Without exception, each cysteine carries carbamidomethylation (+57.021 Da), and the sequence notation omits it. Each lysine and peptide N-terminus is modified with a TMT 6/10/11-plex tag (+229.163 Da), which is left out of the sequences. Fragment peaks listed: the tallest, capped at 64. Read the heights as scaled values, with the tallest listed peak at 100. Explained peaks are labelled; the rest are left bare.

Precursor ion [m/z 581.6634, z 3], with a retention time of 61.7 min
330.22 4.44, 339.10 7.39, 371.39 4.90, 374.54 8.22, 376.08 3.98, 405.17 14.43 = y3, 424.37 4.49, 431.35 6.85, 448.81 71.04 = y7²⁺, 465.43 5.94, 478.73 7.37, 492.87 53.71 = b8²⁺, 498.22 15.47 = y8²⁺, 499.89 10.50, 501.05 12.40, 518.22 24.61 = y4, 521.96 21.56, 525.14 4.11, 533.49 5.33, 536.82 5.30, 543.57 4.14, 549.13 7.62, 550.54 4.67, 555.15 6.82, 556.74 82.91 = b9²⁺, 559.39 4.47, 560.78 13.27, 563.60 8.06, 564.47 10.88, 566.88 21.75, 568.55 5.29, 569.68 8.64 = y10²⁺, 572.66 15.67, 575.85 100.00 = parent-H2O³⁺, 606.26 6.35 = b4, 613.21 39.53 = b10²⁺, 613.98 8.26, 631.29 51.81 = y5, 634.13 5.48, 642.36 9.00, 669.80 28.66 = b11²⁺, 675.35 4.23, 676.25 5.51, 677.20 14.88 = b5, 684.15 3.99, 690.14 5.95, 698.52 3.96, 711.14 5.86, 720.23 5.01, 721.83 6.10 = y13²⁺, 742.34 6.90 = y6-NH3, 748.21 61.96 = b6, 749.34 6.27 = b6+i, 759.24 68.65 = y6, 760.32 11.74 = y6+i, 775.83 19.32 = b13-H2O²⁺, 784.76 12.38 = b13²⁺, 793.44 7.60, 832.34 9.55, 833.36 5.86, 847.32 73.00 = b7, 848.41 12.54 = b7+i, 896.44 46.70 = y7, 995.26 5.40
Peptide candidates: {"ATGFAAVHQLLTER": 0.99}
Elemental formula: C75[13C]4H128N21[15N]O22 | Calculated mass: 1741.9678 Da | Matched intensity: 74% | Bonds covered: 10 of 13 | Species: Mus musculus | Neutral mass: 1741.968 Da | Order not fixed by the main ion series: T2-F4, T12-E13

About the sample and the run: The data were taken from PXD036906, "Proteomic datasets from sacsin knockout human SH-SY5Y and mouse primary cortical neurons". The sample is from Mus musculus. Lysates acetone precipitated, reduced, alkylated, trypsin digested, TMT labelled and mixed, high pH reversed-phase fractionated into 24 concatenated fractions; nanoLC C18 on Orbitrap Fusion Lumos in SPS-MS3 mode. enzyme=trypsin. Fragmentation mode: CID. Fragment masses are of low resolution, good to about 0.5 m/z.